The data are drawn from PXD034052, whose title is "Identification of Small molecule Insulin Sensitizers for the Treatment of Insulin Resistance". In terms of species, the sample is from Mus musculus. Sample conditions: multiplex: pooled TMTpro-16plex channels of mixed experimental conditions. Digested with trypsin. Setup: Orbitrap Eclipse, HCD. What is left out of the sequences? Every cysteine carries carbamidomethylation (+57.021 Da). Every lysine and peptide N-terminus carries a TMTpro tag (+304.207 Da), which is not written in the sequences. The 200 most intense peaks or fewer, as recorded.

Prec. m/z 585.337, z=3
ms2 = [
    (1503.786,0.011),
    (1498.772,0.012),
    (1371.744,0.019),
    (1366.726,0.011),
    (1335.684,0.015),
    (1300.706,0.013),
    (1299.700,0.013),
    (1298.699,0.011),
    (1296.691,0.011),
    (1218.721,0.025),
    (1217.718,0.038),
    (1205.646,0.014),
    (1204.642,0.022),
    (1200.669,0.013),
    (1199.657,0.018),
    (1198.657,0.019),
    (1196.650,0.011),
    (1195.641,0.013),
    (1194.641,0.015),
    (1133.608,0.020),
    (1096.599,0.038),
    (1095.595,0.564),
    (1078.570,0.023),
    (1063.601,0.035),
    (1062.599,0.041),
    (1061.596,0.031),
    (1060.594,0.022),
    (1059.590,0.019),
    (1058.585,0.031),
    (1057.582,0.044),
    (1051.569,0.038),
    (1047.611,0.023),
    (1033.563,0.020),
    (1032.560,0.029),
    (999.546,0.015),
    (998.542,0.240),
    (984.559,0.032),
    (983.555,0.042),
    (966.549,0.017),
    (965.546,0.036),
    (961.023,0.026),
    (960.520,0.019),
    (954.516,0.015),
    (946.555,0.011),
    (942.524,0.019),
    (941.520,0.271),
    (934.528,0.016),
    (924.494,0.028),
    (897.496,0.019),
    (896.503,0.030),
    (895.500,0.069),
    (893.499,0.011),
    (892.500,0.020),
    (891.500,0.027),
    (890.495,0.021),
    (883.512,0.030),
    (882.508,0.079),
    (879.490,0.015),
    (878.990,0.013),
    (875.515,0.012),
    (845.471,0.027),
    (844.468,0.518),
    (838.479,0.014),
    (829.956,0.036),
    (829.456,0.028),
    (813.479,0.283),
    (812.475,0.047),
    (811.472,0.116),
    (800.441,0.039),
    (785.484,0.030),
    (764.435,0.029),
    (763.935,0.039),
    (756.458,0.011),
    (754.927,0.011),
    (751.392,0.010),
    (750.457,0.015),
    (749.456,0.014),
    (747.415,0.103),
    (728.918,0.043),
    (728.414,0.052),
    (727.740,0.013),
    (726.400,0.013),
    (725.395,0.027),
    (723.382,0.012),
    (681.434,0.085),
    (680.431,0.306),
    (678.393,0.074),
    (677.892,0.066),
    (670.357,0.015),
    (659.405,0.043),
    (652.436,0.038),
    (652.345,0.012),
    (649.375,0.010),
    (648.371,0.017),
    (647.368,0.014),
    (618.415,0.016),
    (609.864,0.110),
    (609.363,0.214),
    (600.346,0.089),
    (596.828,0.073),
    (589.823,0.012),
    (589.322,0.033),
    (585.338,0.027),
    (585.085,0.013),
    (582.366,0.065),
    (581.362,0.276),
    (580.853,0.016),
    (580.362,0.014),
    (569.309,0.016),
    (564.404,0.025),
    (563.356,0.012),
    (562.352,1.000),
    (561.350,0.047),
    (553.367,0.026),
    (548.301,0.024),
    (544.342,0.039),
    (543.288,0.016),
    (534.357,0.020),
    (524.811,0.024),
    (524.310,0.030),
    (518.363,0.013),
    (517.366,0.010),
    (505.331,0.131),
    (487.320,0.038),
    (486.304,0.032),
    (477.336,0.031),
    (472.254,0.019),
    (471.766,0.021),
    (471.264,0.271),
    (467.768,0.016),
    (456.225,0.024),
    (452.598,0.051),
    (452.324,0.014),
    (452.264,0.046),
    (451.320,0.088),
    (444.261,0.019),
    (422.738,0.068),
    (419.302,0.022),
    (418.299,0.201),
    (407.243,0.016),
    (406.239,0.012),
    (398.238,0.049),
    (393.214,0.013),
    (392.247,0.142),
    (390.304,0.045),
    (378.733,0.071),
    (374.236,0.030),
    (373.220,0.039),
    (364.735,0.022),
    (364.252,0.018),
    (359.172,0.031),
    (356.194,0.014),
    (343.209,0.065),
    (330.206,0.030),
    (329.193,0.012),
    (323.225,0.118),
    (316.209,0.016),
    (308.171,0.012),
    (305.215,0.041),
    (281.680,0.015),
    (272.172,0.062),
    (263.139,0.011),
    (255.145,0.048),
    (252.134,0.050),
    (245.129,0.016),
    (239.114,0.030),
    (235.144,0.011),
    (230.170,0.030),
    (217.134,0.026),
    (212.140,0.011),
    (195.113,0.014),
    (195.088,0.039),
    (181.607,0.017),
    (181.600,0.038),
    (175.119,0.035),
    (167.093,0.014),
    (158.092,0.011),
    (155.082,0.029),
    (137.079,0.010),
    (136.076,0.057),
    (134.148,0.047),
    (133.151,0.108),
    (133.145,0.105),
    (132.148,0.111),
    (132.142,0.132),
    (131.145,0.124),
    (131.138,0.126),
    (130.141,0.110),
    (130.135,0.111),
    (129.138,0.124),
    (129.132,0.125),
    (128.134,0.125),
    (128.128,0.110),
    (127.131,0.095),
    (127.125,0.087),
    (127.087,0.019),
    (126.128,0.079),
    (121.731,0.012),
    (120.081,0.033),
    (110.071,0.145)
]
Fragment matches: 175.119 [y1 +R], 272.172 [y2 +P], 373.220 [y3 +T], 486.304 [y4 +I], 600.346 [y5 +N], 747.415 [y6 +F], 844.468 [y7 +P], 422.738 [y7^2+], 941.520 [y8 +P], 471.264 [y8^2+], 998.542 [y9 +G], 1095.595 [y10 +P], 548.301 [y10^2+], 596.828 [y11^2+ +P], 392.247 [b1 +S], 505.331 [b2 +L], 562.352 [b3 +G], 659.405 [b4 +P], 756.458 [b5 +P], 813.479 [b6 +G], 158.092 [y1-17], 255.145 [y2-17], 356.194 [y3-17], 235.144 [y4-17^2+], 924.494 [y8-17], 1078.570 [y10-17], 487.320 [b2-18], 544.342 [b3-18], 364.252 [a1], 477.336 [a2], 534.357 [a3], 785.484 [a6], 585.338 [prec^3+], 127.087 [int(GP-28)], 155.082 [int(GP)], 195.113 [int(PP)], 217.134 [int(PF-28)], 245.129 [int(PF)], 252.134 [int(GPP)], 359.172 [int(PFN)], 456.225 [int(PPFN)], 472.254 [int(PFNI)], 569.309 [int(PPFNI)], 670.357 [int(PPFNIT)], 120.081 [immonium F], 305.215 [whole tag], 126.128 [reporter ion], 127.125 [reporter ion], 127.131 [reporter ion], 128.128 [reporter ion], 128.134 [reporter ion], 129.132 [reporter ion], 129.138 [reporter ion], 130.135 [reporter ion], 130.141 [reporter ion], 131.138 [reporter ion], 131.145 [reporter ion], 132.142 [reporter ion], 132.148 [reporter ion], 133.145 [reporter ion], 133.151 [reporter ion], 134.148 [reporter ion], 471.766 [y8^2+ M+1], 563.356 [b3 M+1], 845.471 [y7 M+1], 942.524 [y8 M+1], 999.546 [y9 M+1], 1096.599 [y10 M+1]
Proposed sequence: SLGPPGPPFNITPR [99%]
Modified residues: only the fixed ones
Molecular formula: C75[13C]7H129N19[15N]2O21
Backbone bonds with an ion: 13 of 13
Protein match: Myoferlin (Myof, Q69ZN7)
Residues: 1757-1770
Precursor neutral mass: 1752.989 Da